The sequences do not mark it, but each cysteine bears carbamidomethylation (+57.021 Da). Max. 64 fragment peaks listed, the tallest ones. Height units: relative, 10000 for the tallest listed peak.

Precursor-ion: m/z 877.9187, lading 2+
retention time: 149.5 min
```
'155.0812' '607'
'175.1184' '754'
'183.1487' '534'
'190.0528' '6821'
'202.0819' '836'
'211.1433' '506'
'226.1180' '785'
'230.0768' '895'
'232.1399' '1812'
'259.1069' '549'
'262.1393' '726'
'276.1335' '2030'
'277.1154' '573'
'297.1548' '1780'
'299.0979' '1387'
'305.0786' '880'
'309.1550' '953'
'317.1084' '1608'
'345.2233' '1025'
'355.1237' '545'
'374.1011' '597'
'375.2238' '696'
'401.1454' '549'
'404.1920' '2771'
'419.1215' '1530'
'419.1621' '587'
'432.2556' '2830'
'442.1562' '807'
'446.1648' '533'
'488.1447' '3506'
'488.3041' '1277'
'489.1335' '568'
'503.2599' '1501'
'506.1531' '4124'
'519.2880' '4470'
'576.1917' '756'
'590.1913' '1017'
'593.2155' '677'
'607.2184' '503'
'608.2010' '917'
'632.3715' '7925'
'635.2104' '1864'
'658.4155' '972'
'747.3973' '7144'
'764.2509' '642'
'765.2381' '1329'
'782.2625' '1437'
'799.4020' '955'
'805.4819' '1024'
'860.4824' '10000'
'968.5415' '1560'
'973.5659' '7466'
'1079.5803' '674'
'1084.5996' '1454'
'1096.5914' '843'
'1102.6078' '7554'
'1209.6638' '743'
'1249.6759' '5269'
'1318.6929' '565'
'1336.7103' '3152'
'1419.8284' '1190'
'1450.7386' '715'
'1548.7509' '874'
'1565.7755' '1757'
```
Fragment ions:
ion	m/z
y1	175.1184
b1	190.0528
int NS	202.0819
int DN	230.0768
y2	232.1399
int FE-H2O	259.1069
int FE	277.1154
int DNS-H2O	299.0979
b2	305.0786
int DNS	317.1084
y3	345.2233
b3-CH4SO	355.1237
b3	419.1215
y4	432.2556
b4-CH4SO	442.1562
b4-H2O	488.1447
b4	506.1531
y5	519.2880
y6	632.3715
b5-H2O	635.2104
y7	747.3973
b6-H2O	764.2509
b6-NH3	765.2381
b6	782.2625
y8	860.4824
y9	973.5659
y10-H2O	1084.5996
y10	1102.6078
y11	1249.6759
y12-H2O	1318.6929
y12	1336.7103
y13	1450.7386
y14-NH3	1548.7509
y14	1565.7755
Hits:
1. [+42.0106]-M[+15.9949]DNSFEILDLSSLGR (confident)
PTMs: acetylation on the N-terminus and oxidation on M1 | Molecular formula: C74H119N19O28S | Theoretical neutral mass: 1753.8193 Da | Bond coverage: 14 of 14 | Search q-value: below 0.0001 | Protein: FUNDC1 (MEDL_69069, A0A8S3VQY7) | Precursor neutral mass: 1753.823 Da | Residues whose order the peaks leave open: none

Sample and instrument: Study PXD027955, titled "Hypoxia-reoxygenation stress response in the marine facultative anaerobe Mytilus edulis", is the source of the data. The origin of the sample is Mytilus edulis. Protein digestion was performed with trypsin. The measurements were made on Q Exactive.